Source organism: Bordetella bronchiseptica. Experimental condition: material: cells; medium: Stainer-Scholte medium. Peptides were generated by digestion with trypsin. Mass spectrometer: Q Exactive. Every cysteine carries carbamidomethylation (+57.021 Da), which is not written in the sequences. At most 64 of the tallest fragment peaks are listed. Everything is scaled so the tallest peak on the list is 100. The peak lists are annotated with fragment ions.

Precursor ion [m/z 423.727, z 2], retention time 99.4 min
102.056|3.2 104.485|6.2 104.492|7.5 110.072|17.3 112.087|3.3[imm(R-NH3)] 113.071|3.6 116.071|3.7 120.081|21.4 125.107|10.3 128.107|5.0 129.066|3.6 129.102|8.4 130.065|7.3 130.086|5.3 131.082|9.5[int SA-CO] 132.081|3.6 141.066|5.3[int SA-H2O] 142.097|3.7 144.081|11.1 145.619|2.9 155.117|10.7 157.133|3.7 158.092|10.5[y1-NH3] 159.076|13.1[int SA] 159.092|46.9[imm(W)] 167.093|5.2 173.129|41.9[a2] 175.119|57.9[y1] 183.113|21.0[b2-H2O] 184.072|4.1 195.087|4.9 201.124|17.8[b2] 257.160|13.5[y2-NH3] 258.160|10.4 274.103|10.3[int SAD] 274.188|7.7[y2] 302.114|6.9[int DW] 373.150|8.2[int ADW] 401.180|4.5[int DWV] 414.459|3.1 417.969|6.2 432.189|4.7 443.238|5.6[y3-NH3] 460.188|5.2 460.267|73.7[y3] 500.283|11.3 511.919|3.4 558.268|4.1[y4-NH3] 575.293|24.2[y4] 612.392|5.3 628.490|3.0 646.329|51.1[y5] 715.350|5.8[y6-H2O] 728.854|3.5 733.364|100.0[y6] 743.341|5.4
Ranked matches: {"LSADWVR": 0.99}
Modified residues: none
Elemental formula: C38H59N11O11
Monoisotopic mass: 845.4396 Da
Matched intensity: 72%
Bond coverage: 6 of 6
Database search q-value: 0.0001
Protein: ABC transporter, substrate-binding protein, family 5 (L490_3847, A0ABR4RAY3)
Position in protein: 515-521
Protein's organism: Bordetella bronchiseptica